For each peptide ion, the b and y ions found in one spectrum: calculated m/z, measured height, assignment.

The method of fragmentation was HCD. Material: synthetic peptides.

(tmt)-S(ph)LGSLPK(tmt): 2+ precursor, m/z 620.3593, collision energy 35
376.276 11 y1
397.169 22 b1
473.328 100 y2
510.253 2 b2
567.274 7 b3
586.413 12 y3
654.306 1 b4
673.445 7 y4
730.466 18 y5
767.390 2 b5
843.550 13 y6

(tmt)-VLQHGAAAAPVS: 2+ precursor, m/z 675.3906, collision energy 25
205.118 2 y2
302.171 67 y3
373.208 10 y4
418.253 10 b6^2
444.245 1 y5
453.772 22 b7^2
489.290 56 b8^2
515.282 1 y6
524.809 100 b9^2
570.381 2 b3
573.335 10 b10^2
622.869 23 b11^2
707.440 3 b4
835.499 2 b6
906.536 3 b7
977.573 7 b8
1048.610 29 b9

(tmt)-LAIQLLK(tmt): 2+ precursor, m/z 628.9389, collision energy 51
343.254 91 b1
376.276 34 y1
414.291 100 b2
489.360 19 y2
527.375 37 b3
602.444 9 y3
655.434 31 b4
730.502 4 y4
768.518 4 b5
843.586 1 y5
914.624 1 y6

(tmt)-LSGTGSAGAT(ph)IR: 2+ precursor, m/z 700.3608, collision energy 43
175.119 100 y1
288.203 44 y2
343.254 45 b1
430.286 22 b2
487.308 11 b3
588.355 16 b4
645.377 18 b5
732.409 34 b6
803.446 20 b7
860.468 35 b8
931.505 8 b9

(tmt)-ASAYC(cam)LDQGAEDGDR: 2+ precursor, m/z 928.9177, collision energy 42
175.119 83 y1
290.146 3 y2
301.207 34 b1
347.167 100 y3
388.239 42 b2
459.276 42 b3
462.194 15 y4
591.237 3 y5
622.340 28 b4
662.274 3 y6
719.295 8 y7
782.370 21 b5
847.354 18 y8
895.455 4 b6
962.381 2 y9
1010.481 15 b7
1075.465 2 y10
1138.540 1 b8
1195.562 1 b9
1235.496 2 y11
1556.628 1 y14

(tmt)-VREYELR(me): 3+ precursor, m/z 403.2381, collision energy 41
189.135 100 y1
243.174 14 b2^2
302.219 62 y2
307.695 13 b3^2
329.239 28 b1
389.226 6 b4^2
431.261 30 y3
440.238 15 y6^2
453.748 8 b5^2
594.325 23 y4
723.367 16 y5
879.468 2 y6
906.488 2 b5

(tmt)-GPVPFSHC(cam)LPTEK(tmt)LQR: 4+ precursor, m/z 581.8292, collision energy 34
175.119 13 y1
287.192 9 b1
303.178 1 y2
384.244 3 b2
387.263 5 y4^2
416.262 1 y3
451.785 1 y5^2
476.266 15 b7^2
483.313 87 b3
502.309 2 y6^2
504.284 40 y10^3
533.294 19 y11^3
550.835 100 y7^2
556.281 29 b8^2
607.377 57 y8^2
612.823 13 b9^2
614.668 21 y13^3
637.018 5 b13^3
674.713 3 b14^3
687.392 100 y9^2
717.399 5 b15^3
727.434 17 b5
755.922 30 y10^2
799.438 25 y11^2
814.466 27 b6
872.972 7 y12^2
921.498 8 y13^2
951.525 1 b7
1100.662 4 y7

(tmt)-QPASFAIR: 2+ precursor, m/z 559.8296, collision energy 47
175.119 100 y1
288.203 11 y2
358.229 94 b1
359.240 23 y3
455.282 8 b2
506.309 8 y4
526.319 19 b3
593.341 4 y5
613.351 49 b4
664.378 8 y6
760.419 21 b5
761.430 49 y7
831.456 8 b6